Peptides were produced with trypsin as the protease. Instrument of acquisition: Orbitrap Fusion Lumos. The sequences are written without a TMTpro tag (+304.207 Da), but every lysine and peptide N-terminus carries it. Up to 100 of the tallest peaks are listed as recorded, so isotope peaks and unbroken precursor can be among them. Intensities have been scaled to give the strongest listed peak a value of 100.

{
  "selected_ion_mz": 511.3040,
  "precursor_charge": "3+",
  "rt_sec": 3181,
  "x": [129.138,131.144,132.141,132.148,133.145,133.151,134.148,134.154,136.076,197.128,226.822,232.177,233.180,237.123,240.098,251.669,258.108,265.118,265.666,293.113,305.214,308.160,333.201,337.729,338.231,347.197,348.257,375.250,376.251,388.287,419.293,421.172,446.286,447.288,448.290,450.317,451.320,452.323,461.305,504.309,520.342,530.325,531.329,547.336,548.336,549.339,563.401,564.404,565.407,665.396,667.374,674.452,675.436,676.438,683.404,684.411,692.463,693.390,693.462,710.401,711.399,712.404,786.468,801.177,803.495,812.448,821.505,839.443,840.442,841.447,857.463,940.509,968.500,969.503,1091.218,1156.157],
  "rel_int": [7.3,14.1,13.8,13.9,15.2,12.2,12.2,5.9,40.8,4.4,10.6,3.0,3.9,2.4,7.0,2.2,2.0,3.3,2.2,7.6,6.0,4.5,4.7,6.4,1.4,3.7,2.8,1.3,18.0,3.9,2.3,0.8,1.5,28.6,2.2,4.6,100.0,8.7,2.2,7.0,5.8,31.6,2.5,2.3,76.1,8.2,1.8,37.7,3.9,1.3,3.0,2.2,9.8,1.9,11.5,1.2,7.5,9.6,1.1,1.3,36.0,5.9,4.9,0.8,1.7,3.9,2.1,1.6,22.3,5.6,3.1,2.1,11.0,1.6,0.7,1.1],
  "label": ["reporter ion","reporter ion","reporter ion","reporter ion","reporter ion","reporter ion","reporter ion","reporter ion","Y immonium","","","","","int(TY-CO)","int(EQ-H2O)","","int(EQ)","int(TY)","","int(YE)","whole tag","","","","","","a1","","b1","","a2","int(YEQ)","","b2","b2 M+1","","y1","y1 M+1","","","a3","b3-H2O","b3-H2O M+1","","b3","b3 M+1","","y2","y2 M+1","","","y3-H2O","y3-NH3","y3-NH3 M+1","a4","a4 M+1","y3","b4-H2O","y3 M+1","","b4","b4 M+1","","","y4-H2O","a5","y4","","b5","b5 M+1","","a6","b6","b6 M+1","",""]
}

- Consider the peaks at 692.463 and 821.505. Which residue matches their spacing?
  They sit 129.042 apart, and that matches glutamate (E) (residue mass 129.043).

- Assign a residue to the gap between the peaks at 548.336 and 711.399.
  The separation is 163.063, consistent with tyrosine (Y) at residue mass 163.063.

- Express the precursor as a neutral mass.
  1530.890 Da, which is the difference m/z − 1.00728 multiplied by 3.

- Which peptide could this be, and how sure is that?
  - AATYEQIK, confident

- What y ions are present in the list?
  y1, y2, y3 and y4.